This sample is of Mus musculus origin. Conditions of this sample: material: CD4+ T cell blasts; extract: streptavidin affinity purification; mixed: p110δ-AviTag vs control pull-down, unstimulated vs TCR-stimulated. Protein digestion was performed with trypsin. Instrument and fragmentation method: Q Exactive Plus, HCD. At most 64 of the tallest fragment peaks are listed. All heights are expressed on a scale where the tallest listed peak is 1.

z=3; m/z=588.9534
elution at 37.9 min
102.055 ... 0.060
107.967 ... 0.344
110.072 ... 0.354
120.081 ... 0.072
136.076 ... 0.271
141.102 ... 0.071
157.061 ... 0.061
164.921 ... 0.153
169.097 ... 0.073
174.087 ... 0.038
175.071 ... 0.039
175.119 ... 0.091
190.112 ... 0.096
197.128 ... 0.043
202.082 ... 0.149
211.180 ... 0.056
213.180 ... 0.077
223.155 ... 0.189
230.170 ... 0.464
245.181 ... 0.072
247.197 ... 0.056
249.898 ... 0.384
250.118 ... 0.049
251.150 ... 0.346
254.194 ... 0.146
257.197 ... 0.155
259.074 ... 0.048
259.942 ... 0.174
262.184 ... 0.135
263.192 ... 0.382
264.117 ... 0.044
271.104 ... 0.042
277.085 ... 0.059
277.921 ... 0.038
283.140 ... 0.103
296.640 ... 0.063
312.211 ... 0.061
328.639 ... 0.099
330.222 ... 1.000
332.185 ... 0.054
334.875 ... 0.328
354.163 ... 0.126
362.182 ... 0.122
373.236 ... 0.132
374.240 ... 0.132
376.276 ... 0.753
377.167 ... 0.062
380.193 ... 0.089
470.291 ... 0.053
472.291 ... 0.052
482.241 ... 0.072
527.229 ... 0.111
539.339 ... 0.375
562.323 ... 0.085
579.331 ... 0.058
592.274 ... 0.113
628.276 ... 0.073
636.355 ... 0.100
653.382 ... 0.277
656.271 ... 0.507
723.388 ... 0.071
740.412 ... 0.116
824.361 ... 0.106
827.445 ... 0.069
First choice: HLEM[+15.9949]EPANSSNYK[+229.1629]
Match confidence: 99%
Elemental formula: C72[13C]4H118N19[15N]O26S
Calculated mass: 1763.8351 Da
Error: +1.8 ppm
Backbone bonds with an ion: 11 of 12
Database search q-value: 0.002
Source protein: CWF19-like protein 2 (Cwf19l2, Q8BG79)
Neutral mass: 1763.838 Da
Stretches of unproven order: H1-L2
Peak annotations: y1 at 376.28, b5 at 656.27, whole tag at 230.17, y2 at 539.34, immonium H at 110.07, b2 at 251.15, y3 at 653.38, immonium Y at 136.08, a2 at 223.16, b3-H2O at 362.18, y4 at 740.41, b5-CH4SO at 592.27, b4 at 527.23, b7 at 824.36, internal-PAN at 283.14, y3-NH3 at 636.36, b5²⁺ at 328.64, b3 at 380.19, a5 at 628.28, y4-NH3 at 723.39, y5 at 827.45, b6²⁺ at 377.17, immonium E at 102.06, b4²⁺ at 264.12